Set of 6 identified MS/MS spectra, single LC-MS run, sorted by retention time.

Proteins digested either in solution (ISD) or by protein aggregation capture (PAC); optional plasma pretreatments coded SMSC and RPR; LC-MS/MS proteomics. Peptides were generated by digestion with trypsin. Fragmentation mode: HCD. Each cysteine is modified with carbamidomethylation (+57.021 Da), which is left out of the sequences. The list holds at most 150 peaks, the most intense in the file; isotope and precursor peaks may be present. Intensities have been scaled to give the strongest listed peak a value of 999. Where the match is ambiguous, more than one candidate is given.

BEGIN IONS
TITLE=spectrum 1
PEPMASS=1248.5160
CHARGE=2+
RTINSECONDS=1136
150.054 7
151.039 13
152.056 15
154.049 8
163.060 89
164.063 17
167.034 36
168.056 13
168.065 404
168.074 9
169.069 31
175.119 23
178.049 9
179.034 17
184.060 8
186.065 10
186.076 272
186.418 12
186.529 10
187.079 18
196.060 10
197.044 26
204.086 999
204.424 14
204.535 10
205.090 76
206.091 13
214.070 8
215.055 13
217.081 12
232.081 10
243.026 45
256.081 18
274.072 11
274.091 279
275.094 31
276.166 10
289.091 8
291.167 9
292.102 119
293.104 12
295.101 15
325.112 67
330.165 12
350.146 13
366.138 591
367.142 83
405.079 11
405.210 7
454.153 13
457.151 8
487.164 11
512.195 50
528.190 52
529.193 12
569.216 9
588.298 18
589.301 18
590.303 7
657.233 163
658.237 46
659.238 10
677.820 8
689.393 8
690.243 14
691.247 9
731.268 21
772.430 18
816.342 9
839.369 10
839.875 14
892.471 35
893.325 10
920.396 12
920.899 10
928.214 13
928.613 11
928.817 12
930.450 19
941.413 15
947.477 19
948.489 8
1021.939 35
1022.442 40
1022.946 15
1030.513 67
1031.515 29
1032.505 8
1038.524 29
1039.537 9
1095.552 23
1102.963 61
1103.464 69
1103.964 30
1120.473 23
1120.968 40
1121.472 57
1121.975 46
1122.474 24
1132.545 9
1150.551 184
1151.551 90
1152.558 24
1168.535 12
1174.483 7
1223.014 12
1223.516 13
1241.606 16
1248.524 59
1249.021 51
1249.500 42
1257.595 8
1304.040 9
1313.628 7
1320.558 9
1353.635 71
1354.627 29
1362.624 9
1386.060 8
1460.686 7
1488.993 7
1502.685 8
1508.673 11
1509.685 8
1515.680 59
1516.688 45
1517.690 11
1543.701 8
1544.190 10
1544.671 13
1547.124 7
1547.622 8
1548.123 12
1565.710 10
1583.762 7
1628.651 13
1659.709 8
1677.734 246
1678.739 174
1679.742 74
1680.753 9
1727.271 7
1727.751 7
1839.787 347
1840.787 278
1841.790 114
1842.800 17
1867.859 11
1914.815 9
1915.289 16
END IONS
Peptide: SELVNETR with an N-glycan of about 1549 Da, composition not settled, probability 90%
Peaks accounted for: HexNAc-2H2O = 168.065, HexNAc-2H2O iso1 = 169.069, y1 = 175.119, HexNAc-H2O = 186.076, HexNAc-H2O iso1 = 187.079, HexNAc = 204.086, HexNAc iso1 = 205.090, HexNAc iso2 = 206.091, b2 = 217.081, NeuAc-H2O = 274.091, NeuAc-H2O iso1 = 275.094, NeuAc = 292.102, NeuAc iso1 = 293.104, b3 = 330.165, HexHexNAc = 366.138, HexHexNAc iso1 = 367.142, Hex2HexNAc = 528.190, Hex2HexNAc iso1 = 529.193, HexHexNAcNeuAc = 657.233, HexHexNAcNeuAc iso1 = 658.237, HexHexNAcNeuAc iso2 = 659.238, Y4++ = 839.369, Y4++ iso1 = 839.875, Y5++ = 920.396, Y5++ iso1 = 920.899, Y0 = 947.477, Y0 iso1 = 948.489, Y1 = 1150.551, Y1 iso1 = 1151.551, Y1 iso2 = 1152.558, parent++ = 1248.524, parent++ iso1 = 1249.021, Y2 = 1353.635, Y2 iso1 = 1354.627, Y3 = 1515.680, Y3 iso1 = 1516.688, Y3 iso2 = 1517.690, Y4 = 1677.734, Y4 iso1 = 1678.739, Y4 iso2 = 1679.742, Y4 iso3 = 1680.753, Y5 = 1839.787, Y5 iso1 = 1840.787, Y5 iso2 = 1841.790, Y5 iso3 = 1842.800

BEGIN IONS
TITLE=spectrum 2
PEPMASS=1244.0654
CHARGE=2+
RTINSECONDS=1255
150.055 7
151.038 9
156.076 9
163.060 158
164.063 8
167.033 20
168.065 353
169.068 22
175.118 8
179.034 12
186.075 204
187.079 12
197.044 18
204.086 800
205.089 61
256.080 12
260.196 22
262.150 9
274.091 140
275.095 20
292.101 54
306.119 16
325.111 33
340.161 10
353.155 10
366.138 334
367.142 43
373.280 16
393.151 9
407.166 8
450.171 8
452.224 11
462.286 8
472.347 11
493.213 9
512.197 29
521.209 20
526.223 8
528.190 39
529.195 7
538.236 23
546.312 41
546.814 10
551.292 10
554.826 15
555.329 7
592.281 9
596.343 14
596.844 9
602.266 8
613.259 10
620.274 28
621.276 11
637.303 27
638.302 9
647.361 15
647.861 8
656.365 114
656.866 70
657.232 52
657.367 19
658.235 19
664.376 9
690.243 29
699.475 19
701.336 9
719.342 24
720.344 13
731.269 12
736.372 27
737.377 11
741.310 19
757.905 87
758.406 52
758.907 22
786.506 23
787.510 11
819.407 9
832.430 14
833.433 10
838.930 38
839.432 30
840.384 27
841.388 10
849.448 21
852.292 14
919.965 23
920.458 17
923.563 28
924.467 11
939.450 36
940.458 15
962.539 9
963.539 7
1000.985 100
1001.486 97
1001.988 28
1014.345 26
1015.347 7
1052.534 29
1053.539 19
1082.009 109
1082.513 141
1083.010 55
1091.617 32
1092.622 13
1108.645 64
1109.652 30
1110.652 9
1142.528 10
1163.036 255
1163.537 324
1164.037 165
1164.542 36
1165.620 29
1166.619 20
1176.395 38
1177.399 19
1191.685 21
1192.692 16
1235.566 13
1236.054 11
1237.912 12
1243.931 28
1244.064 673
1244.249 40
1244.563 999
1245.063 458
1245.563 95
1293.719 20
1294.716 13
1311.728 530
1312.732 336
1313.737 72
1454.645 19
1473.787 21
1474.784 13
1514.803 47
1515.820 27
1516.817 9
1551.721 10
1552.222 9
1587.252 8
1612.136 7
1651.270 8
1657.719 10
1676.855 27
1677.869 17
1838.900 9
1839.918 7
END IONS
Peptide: ANHSGAVVLLK plus an N-glycan near 1378 Da; its composition is open, probability 90%
Peaks accounted for: HexNAc-2H2O = 168.065, HexNAc-2H2O iso1 = 169.068, HexNAc-H2O = 186.075, HexNAc-H2O iso1 = 187.079, HexNAc = 204.086, HexNAc iso1 = 205.089, y2 = 260.196, b3-NH3 = 306.119, internal-HSGA = 353.155, HexHexNAc = 366.138, HexHexNAc iso1 = 367.142, y3 = 373.280, b4-NH3 = 393.151, y9++ = 462.286, y4 = 472.347, b6-NH3 = 521.209, Hex2HexNAc = 528.190, Hex2HexNAc iso1 = 529.195, b6 = 538.236, Y0++ = 554.826, Y0++ iso1 = 555.329, b7-NH3 = 620.274, b7-NH3 iso1 = 621.276, b7 = 637.303, b7 iso1 = 638.302, Y1++ = 656.365, Y1++ iso1 = 656.866, Y1++ iso2 = 657.367, y7 = 699.475, b8-NH3 = 719.342, b8-NH3 iso1 = 720.344, b8 = 736.372, b8 iso1 = 737.377, Y2++ = 757.905, Y2++ iso1 = 758.406, Y2++ iso2 = 758.907, y8 = 786.506, y8 iso1 = 787.510, b9-NH3 = 832.430, b9-NH3 iso1 = 833.433, Y3++ = 838.930, Y3++ iso1 = 839.432, b9 = 849.448, Y4++ = 919.965, y9 = 923.563, b10 = 962.539, b10 iso1 = 963.539, Y5++ = 1000.985, Y5++ iso1 = 1001.486, Y5++ iso2 = 1001.988, Y0 = 1108.645, Y0 iso1 = 1109.652, Y0 iso2 = 1110.652, parent++ = 1244.064, parent++ iso1 = 1244.563, parent++ iso2 = 1245.063, parent++ iso3 = 1245.563, Y1 = 1311.728, Y1 iso1 = 1312.732, Y1 iso2 = 1313.737, Y2 = 1514.803, Y2 iso1 = 1515.820, Y2 iso2 = 1516.817, Y3 = 1676.855, Y3 iso1 = 1677.869, Y4 = 1838.900, Y4 iso1 = 1839.918

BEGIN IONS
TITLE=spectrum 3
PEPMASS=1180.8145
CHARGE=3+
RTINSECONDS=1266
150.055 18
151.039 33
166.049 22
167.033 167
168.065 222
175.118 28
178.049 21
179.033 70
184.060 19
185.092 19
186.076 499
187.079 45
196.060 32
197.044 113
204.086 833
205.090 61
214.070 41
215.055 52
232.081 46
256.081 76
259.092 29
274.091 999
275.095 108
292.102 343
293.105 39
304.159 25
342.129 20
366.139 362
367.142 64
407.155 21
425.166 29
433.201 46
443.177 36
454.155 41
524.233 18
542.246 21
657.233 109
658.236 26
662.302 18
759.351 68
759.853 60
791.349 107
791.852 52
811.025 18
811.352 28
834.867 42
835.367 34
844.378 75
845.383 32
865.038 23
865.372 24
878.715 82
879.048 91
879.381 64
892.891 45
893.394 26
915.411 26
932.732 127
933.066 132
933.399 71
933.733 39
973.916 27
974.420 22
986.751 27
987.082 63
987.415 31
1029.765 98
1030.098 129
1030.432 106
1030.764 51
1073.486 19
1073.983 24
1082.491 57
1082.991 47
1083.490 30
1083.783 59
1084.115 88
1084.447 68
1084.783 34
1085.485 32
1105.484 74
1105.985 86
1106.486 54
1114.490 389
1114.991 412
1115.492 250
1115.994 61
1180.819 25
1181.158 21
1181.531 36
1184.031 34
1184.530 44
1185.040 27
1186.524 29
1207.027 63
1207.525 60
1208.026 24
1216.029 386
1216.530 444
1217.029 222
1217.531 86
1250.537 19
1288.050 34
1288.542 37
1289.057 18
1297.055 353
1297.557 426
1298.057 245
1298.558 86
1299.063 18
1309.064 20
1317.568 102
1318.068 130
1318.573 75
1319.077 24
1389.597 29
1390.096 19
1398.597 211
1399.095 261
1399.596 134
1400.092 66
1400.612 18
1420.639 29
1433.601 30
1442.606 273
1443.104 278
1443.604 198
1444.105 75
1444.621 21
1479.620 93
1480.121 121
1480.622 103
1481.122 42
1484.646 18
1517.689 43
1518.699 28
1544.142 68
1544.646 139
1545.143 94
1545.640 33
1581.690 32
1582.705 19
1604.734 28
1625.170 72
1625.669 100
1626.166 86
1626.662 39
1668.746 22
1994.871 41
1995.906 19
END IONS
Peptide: EETTVSPPHTSM[+15.9949]APAQDEER + O-linked sugar of composition HexNAc2Hex2NeuAc2 (+1312.455 Da) (site open), probability 90%
Peaks accounted for: HexNAc-2H2O = 168.065, y1 = 175.118, internal-SP = 185.092, HexNAc-H2O = 186.076, HexNAc-H2O iso1 = 187.079, HexNAc = 204.086, HexNAc iso1 = 205.090, b2 = 259.092, NeuAc-H2O = 274.091, NeuAc-H2O iso1 = 275.095, NeuAc = 292.102, NeuAc iso1 = 293.105, y2 = 304.159, b3-H2O = 342.129, HexHexNAc = 366.139, HexHexNAc iso1 = 367.142, y3 = 433.201, b4-H2O = 443.177, b5-H2O = 542.246, HexHexNAcNeuAc = 657.233, HexHexNAcNeuAc iso1 = 658.236, y14-CH4SO++ = 759.351, y14-CH4SO++ iso1 = 759.853, y14++ = 791.349, y14++ iso1 = 791.852, Y1+++ = 811.025, Y1+++ iso1 = 811.352, y15++ = 834.867, y15++ iso1 = 835.367, y7 = 844.378, y7 iso1 = 845.383, y8 = 915.411, y10-CH4SO = 1085.485, Y0++ = 1114.490, Y0++ iso1 = 1114.991, Y0++ iso2 = 1115.492, Y0++ iso3 = 1115.994, parent+++ = 1180.819, parent+++ iso1 = 1181.158, Y1++ = 1216.029, Y1++ iso1 = 1216.530, Y1++ iso2 = 1217.029, Y1++ iso3 = 1217.531, y11 = 1250.537, y13-CH4SO = 1420.639, y13 = 1484.646, y14-CH4SO = 1517.689, y14-CH4SO iso1 = 1518.699, y14 = 1581.690, y14 iso1 = 1582.705, y15-CH4SO = 1604.734, y15 = 1668.746

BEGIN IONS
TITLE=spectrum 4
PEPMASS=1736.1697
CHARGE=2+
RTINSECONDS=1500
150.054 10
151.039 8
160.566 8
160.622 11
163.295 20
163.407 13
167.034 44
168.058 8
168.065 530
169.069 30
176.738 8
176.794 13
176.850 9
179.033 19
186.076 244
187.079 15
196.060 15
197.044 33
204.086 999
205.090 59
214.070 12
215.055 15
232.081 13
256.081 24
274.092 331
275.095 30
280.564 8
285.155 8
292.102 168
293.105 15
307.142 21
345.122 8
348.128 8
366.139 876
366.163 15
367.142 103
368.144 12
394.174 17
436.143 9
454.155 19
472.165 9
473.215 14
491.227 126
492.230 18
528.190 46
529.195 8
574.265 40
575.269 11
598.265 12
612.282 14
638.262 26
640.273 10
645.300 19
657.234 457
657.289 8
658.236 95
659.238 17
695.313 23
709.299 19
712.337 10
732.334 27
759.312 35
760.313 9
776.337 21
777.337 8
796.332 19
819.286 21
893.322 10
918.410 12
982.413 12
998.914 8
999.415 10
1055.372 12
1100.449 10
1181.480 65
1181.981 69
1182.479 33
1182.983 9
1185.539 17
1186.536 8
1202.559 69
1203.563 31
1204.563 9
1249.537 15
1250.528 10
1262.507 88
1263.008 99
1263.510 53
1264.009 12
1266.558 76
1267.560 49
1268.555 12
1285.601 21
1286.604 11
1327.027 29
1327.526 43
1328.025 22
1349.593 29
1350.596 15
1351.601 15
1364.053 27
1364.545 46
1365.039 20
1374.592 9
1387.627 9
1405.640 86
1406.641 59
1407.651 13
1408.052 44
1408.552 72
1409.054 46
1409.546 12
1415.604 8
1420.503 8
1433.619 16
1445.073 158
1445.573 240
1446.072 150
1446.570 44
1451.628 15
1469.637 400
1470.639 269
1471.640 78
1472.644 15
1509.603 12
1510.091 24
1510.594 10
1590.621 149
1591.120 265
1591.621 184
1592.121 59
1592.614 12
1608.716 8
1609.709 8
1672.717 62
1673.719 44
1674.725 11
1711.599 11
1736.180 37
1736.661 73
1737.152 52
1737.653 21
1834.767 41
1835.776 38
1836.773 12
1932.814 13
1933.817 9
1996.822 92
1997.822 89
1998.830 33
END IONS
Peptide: LGN[+2204.7724]WSAM[+15.9949]PSCK, probability 90%
Theoretical neutral mass: 3470.3257 Da | Share of listed intensity explained: 64% | Bond coverage: 7 of 10
Peaks accounted for: HexNAc-2H2O = 168.065, HexNAc-2H2O iso1 = 169.069, HexNAc-H2O = 186.076, HexNAc-H2O iso1 = 187.079, HexNAc = 204.086, HexNAc iso1 = 205.090, NeuAc-H2O = 274.092, NeuAc-H2O iso1 = 275.095, NeuAc = 292.102, NeuAc iso1 = 293.105, y2 = 307.142, internal-PSC = 345.122, HexHexNAc = 366.139, HexHexNAc iso1 = 367.142, HexHexNAc iso2 = 368.144, y3 = 394.174, y4-H2O = 473.215, y4 = 491.227, y4 iso1 = 492.230, Hex2HexNAc = 528.190, Hex2HexNAc iso1 = 529.195, y5-CH4SO = 574.265, y5-CH4SO iso1 = 575.269, b6-NH3 = 612.282, y5 = 638.262, y6-CH4SO = 645.300, HexHexNAcNeuAc = 657.234, HexHexNAcNeuAc iso1 = 658.236, HexHexNAcNeuAc iso2 = 659.238, y6 = 709.299, b7-CH4SO = 712.337, y7-CH4SO = 732.334, b7-NH3 = 759.312, b7-NH3 iso1 = 760.313, b7 = 776.337, b7 iso1 = 777.337, y7 = 796.332, y8-CH4SO = 918.410, y8 = 982.413, Y0 = 1266.558, Y0 iso1 = 1267.560, Y0 iso2 = 1268.555, Y1 = 1469.637, Y1 iso1 = 1470.639, Y1 iso2 = 1471.640, Y1 iso3 = 1472.644, Y2 = 1672.717, Y2 iso1 = 1673.719, Y2 iso2 = 1674.725, Y3 = 1834.767, Y3 iso1 = 1835.776, Y3 iso2 = 1836.773, Y4 = 1996.822, Y4 iso1 = 1997.822, Y4 iso2 = 1998.830

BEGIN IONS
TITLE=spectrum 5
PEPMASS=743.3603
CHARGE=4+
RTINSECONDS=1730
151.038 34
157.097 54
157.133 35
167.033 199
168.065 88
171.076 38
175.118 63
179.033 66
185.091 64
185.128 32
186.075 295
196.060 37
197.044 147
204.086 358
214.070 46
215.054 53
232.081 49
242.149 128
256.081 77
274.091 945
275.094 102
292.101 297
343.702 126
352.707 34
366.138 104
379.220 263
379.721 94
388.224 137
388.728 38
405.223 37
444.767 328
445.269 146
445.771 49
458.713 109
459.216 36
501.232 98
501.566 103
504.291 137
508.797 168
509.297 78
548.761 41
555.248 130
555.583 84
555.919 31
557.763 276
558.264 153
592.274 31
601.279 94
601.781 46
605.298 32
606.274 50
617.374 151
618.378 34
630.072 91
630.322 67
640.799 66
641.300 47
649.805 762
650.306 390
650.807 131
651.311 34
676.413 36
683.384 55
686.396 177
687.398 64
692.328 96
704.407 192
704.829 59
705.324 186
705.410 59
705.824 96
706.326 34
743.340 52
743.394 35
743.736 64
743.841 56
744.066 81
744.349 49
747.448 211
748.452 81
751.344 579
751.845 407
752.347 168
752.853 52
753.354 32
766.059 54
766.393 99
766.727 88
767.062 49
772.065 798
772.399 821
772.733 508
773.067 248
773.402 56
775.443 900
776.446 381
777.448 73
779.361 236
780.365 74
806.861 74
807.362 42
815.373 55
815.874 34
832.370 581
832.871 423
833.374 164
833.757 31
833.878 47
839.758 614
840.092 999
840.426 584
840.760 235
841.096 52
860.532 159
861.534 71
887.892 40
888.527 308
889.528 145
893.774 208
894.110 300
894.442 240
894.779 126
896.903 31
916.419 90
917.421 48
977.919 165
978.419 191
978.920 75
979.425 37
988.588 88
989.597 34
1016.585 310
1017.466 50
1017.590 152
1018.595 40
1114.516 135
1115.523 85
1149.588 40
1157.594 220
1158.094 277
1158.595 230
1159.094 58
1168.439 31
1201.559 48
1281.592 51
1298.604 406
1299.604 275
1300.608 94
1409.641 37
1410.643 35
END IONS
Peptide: RTFVLSALQPSPTHSSSNTQR with O-linked sugar of composition HexNAc1Hex1NeuAc1 (+656.228 Da) (unlocalised), probability 90%
Peaks accounted for: internal-PS-CO = 157.097, internal-AL-CO = 157.133, HexNAc-2H2O = 168.065, y1 = 175.118, internal-PS = 185.091, internal-AL = 185.128, HexNAc-H2O = 186.075, HexNAc = 204.086, internal-LQ = 242.149, NeuAc-H2O = 274.091, NeuAc-H2O iso1 = 275.094, NeuAc = 292.101, b6-H2O++ = 343.702, b6++ = 352.707, HexHexNAc = 366.138, b7-H2O++ = 379.220, b7-H2O++ iso1 = 379.721, b7++ = 388.224, b7++ iso1 = 388.728, b3 = 405.223, b8++ = 444.767, b8++ iso1 = 445.269, b8++ iso2 = 445.771, y8++ = 458.713, y8++ iso1 = 459.216, b4 = 504.291, b9++ = 508.797, b9++ iso1 = 509.297, y10-H2O++ = 548.761, y10++ = 557.763, y10++ iso1 = 558.264, y11-H2O++ = 592.274, y11++ = 601.279, y11++ iso1 = 601.781, y5 = 605.298, b5 = 617.374, b5 iso1 = 618.378, Y1++++ = 630.072, Y1++++ iso1 = 630.322, y12-H2O++ = 640.799, y12-H2O++ iso1 = 641.300, y12++ = 649.805, y12++ iso1 = 650.306, y12++ iso2 = 650.807, y12++ iso3 = 651.311, a6 = 676.413, b6-H2O = 686.396, b6-H2O iso1 = 687.398, y6 = 692.328, b6 = 704.407, y13-H2O++ = 704.829, y13-NH3++ = 705.324, b6 iso1 = 705.410, y13-NH3++ iso1 = 705.824, y13-NH3++ iso2 = 706.326, a7 = 747.448, a7 iso1 = 748.452, Y0+++ = 772.065, Y0+++ iso1 = 772.399, Y0+++ iso2 = 772.733, Y0+++ iso3 = 773.067, b7 = 775.443, b7 iso1 = 776.446, b7 iso2 = 777.448, y7 = 779.361, y7 iso1 = 780.365, Y1+++ = 839.758, Y1+++ iso1 = 840.092, Y1+++ iso2 = 840.426, Y1+++ iso3 = 840.760, a8 = 860.532, a8 iso1 = 861.534, b8 = 888.527, b8 iso1 = 889.528, y8 = 916.419, y8 iso1 = 917.421, a9 = 988.588, a9 iso1 = 989.597, b9 = 1016.585, y9 = 1017.466, b9 iso1 = 1017.590, b9 iso2 = 1018.595, y10 = 1114.516, y10 iso1 = 1115.523, Y0++ = 1157.594, Y0++ iso1 = 1158.094, Y0++ iso2 = 1158.595, Y0++ iso3 = 1159.094, y11 = 1201.559, y12 = 1298.604, y12 iso1 = 1299.604, y12 iso2 = 1300.608, y13-NH3 = 1409.641, y13-NH3 iso1 = 1410.643

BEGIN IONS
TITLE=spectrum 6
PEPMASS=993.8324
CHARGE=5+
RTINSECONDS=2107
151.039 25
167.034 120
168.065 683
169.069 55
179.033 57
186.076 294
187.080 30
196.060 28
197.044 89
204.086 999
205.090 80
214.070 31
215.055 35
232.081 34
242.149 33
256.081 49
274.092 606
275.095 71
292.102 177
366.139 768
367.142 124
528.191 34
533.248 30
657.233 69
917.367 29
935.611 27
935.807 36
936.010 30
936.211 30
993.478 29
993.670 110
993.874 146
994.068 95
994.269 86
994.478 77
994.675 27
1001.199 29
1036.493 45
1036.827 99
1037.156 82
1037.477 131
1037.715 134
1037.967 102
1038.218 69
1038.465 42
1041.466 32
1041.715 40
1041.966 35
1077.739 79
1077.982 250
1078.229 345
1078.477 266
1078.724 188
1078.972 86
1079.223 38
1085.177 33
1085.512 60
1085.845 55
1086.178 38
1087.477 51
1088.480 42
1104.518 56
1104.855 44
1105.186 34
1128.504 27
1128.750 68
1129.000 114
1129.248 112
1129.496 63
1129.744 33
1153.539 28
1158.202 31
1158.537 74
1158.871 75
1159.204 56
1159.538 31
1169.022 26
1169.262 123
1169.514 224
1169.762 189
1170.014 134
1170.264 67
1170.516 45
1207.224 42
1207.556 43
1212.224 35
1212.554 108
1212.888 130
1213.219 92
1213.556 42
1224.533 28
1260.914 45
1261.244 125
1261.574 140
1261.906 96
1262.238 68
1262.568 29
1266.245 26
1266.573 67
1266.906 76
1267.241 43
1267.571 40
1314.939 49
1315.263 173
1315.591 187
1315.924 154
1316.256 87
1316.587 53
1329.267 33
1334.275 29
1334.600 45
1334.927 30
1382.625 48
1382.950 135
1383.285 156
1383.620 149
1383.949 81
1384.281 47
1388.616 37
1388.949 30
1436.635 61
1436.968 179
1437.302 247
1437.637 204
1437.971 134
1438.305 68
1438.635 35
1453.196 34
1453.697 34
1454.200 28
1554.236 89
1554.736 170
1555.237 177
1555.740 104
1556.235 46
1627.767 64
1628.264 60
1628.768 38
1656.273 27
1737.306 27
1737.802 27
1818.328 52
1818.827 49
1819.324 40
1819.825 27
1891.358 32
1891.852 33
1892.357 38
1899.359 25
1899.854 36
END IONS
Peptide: IQGEEIVFHDLN[+2059.7349]LTAHGISHCPTCR at M+1, probability 90%
Theoretical neutral mass: 4963.1156 Da | Share of listed intensity explained: 40% | Bond coverage: 5 of 24
Peaks accounted for: HexNAc-2H2O = 168.065, HexNAc-2H2O iso1 = 169.069, HexNAc-H2O = 186.076, HexNAc-H2O iso1 = 187.080, HexNAc = 204.086, HexNAc iso1 = 205.090, b2 = 242.149, NeuAc-H2O = 274.092, NeuAc-H2O iso1 = 275.095, NeuAc = 292.102, HexHexNAc = 366.139, HexHexNAc iso1 = 367.142, Hex2HexNAc = 528.191, y4 = 533.248, HexHexNAcNeuAc = 657.233, y7 = 917.367, Y1+Fuc+++ = 1085.177, Y1+Fuc+++ iso1 = 1085.512, Y1+Fuc+++ iso2 = 1085.845, Y1+Fuc+++ iso3 = 1086.178, y9 = 1087.477, y9 iso1 = 1088.480, Y3+++ = 1158.202, Y3+++ iso1 = 1158.537, Y3+++ iso2 = 1158.871, Y3+++ iso3 = 1159.204, Y4+++ = 1212.224, Y4+++ iso1 = 1212.554, Y4+++ iso2 = 1212.888, Y4+++ iso3 = 1213.219, y10 = 1224.533, Y5+++ = 1266.245, Y5+++ iso1 = 1266.573, Y5+++ iso2 = 1266.906, Y5+++ iso3 = 1267.241, Y1++ = 1554.236, Y1++ iso1 = 1554.736, Y1++ iso2 = 1555.237, Y1++ iso3 = 1555.740